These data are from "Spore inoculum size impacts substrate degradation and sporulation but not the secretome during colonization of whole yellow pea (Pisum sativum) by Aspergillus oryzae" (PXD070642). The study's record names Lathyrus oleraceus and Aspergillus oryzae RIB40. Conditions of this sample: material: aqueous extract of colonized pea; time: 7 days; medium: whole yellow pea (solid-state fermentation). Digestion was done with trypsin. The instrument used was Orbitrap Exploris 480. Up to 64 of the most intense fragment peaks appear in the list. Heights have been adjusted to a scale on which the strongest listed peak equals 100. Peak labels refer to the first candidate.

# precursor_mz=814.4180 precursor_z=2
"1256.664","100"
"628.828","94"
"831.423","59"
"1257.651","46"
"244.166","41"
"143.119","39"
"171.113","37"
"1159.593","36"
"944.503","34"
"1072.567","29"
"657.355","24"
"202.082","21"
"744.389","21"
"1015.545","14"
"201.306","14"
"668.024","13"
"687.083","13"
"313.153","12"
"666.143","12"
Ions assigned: 244.166 y2; 657.355 y7; 744.389 y8; 831.423 y9; 944.503 y10; 1015.545 y11; 1072.567 y12; 1159.593 y13; 628.828 y14++; 171.113 b2; 143.119 a2; 202.082 int(SN); 313.153 int(PSGA)
Plausible peptides:
1. GISNPSGALSSGGLGEPK [0.99]
Monoisotopic mass: 1626.8213 Da | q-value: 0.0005 | From protein: Glucoamylase (glaA, P36914) | Location: 117-134 | Specificity: one end was not made by the enzyme